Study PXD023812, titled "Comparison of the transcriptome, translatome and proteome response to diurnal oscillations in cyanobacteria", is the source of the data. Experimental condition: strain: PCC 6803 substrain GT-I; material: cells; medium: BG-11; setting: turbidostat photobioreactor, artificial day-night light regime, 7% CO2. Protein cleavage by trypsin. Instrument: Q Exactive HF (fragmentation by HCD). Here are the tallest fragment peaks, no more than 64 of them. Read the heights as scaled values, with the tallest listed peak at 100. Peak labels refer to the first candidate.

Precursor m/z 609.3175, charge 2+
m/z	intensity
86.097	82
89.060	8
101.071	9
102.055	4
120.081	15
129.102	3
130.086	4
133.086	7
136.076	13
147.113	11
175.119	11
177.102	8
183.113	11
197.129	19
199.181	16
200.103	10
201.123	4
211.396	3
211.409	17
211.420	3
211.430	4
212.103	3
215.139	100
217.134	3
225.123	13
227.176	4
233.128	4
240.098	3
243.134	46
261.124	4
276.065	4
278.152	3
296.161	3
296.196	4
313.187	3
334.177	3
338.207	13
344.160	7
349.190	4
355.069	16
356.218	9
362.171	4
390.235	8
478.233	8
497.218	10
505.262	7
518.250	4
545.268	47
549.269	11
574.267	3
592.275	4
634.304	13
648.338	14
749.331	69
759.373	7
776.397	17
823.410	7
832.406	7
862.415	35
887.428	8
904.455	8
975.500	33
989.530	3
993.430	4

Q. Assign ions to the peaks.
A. 147.113 -> y1 +K, 390.235 -> y4 +GSV, 505.262 -> y5 +D, 634.304 -> y6 +E, 749.331 -> y7 +N(deam), 862.415 -> y8 +L, 975.500 -> y9 +L, 243.134 -> b2 +EI, 356.218 -> b3 +L, 129.102 -> y1-H2O, 130.086 -> y1-NH3, 225.123 -> b2-H2O, 338.207 -> b3-H2O, 102.055 -> a1, 215.139 -> a2, 199.181 -> int IL-CO, 227.176 -> int IL, 86.097 -> Imm-L/I

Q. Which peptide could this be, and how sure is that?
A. EILLN(deam)EDGSVK (0.99)

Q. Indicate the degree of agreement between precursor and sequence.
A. theoretical_mz=609.3166; error=+1.4 ppm.